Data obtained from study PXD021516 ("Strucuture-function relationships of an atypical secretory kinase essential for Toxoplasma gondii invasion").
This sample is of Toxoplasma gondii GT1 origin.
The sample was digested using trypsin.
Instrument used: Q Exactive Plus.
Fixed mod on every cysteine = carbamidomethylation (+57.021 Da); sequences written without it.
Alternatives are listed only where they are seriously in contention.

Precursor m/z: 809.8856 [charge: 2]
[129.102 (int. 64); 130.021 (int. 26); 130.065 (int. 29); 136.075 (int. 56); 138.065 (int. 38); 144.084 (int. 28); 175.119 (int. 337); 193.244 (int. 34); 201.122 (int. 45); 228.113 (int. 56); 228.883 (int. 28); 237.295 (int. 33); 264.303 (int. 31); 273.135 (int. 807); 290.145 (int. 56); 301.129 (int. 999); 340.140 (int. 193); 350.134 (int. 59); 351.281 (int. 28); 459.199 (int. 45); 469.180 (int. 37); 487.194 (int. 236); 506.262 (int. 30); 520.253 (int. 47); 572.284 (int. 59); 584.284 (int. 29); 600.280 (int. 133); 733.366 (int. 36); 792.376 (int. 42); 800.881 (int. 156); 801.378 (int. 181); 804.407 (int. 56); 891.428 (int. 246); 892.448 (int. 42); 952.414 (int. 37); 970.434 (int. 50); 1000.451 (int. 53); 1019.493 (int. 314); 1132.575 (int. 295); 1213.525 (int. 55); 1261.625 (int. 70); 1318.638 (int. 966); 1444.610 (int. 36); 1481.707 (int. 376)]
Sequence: HYGEIQSANVMVDR
Estimated probability: 0.99
Elemental formula: C68H107N21O23S
Calculated mass: 1617.7569 Da
Precursor error: -0.2 ppm
Matched intensity: 89%
Bond coverage: 12 of 13
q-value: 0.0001
Protein: RNA recognition motif-containing protein (TGGT1_264610, A0A125YIU3)
Position in protein: 238-251
Taxon: Toxoplasma gondii
Order not fixed by the main ion series: M11-V12
Peak assignments: 175.119 (y1) | 290.145 (y2) | 520.253 (y4) | 733.366 (y6) | 804.407 (y7) | 891.428 (y8) | 1019.493 (y9) | 1132.575 (y10) | 1261.625 (y11) | 1318.638 (y12) | 1481.707 (y13) | 301.129 (b2) | 487.194 (b4) | 600.280 (b5) | 1000.451 (b9) | 340.140 (b3-H2O) | 469.180 (b4-H2O) | 1213.525 (b11-NH3) | 273.135 (a2) | 459.199 (a4) | 572.284 (a5) | 800.881 (parent-H2O^2+) | 801.378 (parent-NH3^2+) | 350.134 (internal-YGE) | 136.075 (immonium Y)